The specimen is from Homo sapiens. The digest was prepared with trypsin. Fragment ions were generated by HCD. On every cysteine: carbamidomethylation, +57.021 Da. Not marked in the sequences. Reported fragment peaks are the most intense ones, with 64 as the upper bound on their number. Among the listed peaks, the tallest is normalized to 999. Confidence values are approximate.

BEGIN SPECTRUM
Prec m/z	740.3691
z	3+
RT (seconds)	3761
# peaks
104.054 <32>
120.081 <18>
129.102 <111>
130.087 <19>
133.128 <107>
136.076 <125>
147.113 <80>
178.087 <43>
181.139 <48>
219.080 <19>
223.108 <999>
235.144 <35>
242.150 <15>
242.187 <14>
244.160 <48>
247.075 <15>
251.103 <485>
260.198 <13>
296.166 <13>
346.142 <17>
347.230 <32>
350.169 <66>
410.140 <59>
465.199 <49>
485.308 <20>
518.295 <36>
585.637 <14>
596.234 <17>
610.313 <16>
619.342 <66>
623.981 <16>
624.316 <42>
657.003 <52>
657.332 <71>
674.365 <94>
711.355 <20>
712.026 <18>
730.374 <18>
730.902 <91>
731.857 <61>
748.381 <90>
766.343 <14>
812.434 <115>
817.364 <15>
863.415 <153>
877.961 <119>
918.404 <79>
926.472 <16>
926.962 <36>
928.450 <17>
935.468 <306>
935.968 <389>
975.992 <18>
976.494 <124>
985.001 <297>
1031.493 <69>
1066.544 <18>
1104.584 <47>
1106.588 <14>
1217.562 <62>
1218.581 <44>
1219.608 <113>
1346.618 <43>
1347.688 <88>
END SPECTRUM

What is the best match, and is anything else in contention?
1) SYVDMYLKDKLDETGNSLK, probability 99%

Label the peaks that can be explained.
104.054 -> Imm-M, 129.102 -> y1-H2O, 130.087 -> y1-NH3, 136.076 -> Imm-Y, 147.113 -> y1, 219.080 -> internal-DM-CO, 223.108 -> a2, 242.187 -> y2-H2O, 247.075 -> internal-DM, 251.103 -> b2, 260.198 -> y2, 346.142 -> internal-VDM, 347.230 -> y3, 350.169 -> b3, 410.140 -> internal-DMY, 465.199 -> b4, 485.308 -> internal-LKDK, 518.295 -> y5, 596.234 -> b5, 610.313 -> y11^2, 619.342 -> y6, 623.981 -> y16^3, 657.003 -> y17^3, 657.332 -> y17^3 iso1, 674.365 -> y12^2, 711.355 -> y18^3, 730.374 -> y7-H2O, 730.902 -> y13^2, 748.381 -> y7, 812.434 -> y14^2, 863.415 -> y8, 877.961 -> y15^2, 926.472 -> y16-H2O^2, 926.962 -> y16-NH3^2, 935.468 -> y16^2, 935.968 -> y16^2 iso1, 975.992 -> y17-H2O^2, 976.494 -> y9, 985.001 -> y17^2, 1066.544 -> y18^2, 1104.584 -> y10, 1219.608 -> y11